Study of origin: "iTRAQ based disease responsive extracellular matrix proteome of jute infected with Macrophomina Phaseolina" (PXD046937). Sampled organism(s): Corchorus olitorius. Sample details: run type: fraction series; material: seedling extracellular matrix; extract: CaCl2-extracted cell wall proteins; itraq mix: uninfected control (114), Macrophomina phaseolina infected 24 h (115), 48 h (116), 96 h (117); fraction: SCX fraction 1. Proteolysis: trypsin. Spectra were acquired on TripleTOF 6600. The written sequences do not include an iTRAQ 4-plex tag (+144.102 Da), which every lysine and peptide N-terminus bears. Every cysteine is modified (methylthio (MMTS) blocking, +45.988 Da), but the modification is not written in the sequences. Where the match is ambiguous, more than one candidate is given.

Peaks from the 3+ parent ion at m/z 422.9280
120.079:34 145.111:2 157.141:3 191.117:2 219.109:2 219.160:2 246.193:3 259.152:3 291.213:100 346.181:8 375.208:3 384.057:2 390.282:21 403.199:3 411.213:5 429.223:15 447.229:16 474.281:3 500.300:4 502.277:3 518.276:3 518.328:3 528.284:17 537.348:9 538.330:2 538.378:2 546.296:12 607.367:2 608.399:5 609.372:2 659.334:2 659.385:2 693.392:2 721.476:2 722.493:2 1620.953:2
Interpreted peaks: y1 at 291.213 | y2 at 390.282 | y3 at 537.348 | y5 at 721.476 | b2 at 259.152 | b3 at 346.181 | b4 at 447.229 | b5 at 546.296 | b6 at 659.385 | b4-H2O at 429.223 | b5-H2O at 528.284 | F immonium at 120.079 | tag ion at 145.111
Potential peptides:
1. GGSTVIAFVK 0.99
Calculated monoisotopic mass: 1265.7587 Da | Explained intensity: 80% | Cleavages seen: 8 of 9 | Taxon: Corchorus olitorius | Neutral mass: 1265.762 Da